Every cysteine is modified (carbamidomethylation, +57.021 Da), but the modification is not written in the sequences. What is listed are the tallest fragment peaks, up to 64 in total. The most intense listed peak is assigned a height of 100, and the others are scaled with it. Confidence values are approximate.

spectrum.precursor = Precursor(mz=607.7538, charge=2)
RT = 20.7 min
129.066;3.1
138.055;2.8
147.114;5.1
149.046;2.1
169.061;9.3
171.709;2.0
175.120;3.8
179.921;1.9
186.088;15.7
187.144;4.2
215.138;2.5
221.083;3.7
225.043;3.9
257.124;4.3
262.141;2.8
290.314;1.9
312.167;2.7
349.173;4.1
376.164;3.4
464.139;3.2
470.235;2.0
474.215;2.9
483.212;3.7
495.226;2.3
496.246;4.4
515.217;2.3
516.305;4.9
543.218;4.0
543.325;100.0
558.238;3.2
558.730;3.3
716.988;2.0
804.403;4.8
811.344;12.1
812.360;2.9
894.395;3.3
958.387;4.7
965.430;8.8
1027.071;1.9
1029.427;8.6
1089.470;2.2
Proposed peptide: GQAM[Oxidation]GEEFSDK
How sure: 99%
PTMs: oxidation on M4; Calculated monoisotopic mass: 1213.4921 Da; Precursor error: +0.8 ppm; Share of listed intensity explained: 31%; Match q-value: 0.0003; Source protein: Probable beta-glucosidase A (bglA, Q2UUD6); Taxon: Aspergillus oryzae; Residues the ladder does not order: G1-Q2, G5-E7
What each peak is:
m/z 186.088: b2
m/z 811.344: y7
m/z 169.061: b2-NH3
m/z 965.430: y9-CH4SO
m/z 1029.427: y9
m/z 147.114: y1
m/z 958.387: y8
m/z 496.246: y4
m/z 257.124: b3
m/z 349.173: y3
m/z 262.141: y2
m/z 515.217: y9(2+)

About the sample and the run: The study's record names Lathyrus oleraceus and Aspergillus oryzae RIB40. Sample conditions: material: aqueous extract of colonized pea; time: 7 days; medium: whole yellow pea (solid-state fermentation). Proteins were subjected to digestion with trypsin. The experiment used Orbitrap Exploris 480 as its mass spectrometer.